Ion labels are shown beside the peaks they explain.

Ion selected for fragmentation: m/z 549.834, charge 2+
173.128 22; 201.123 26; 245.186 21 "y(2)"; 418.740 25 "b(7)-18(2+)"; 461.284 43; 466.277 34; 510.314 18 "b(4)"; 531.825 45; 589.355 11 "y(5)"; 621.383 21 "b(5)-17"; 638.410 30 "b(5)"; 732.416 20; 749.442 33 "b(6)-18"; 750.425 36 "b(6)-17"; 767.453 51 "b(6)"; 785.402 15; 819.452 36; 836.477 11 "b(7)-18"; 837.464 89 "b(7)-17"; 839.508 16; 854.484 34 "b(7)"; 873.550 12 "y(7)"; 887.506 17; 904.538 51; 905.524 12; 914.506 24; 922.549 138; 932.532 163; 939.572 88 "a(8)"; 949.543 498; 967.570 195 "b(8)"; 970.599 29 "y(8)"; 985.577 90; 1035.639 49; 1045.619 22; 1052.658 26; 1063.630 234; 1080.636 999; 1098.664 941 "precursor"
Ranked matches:
#1 QPRKKESLL, 0.99
Elemental formula: C48H87N15O14
Theoretical neutral mass: 1097.6557 Da
Cleavages seen: 7 of 8
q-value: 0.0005
From protein: Ubiquitin carboxyl-terminal hydrolase 12 (USP12, O75317)
Residues: 73-81
Protein's organism: Homo sapiens

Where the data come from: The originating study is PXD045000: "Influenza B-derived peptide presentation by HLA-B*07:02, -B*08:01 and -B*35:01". Biological source: Homo sapiens. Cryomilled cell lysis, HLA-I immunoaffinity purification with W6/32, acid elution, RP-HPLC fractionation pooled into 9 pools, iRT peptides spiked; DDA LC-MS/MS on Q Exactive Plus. Proteolytic digestion was not part of the sample preparation.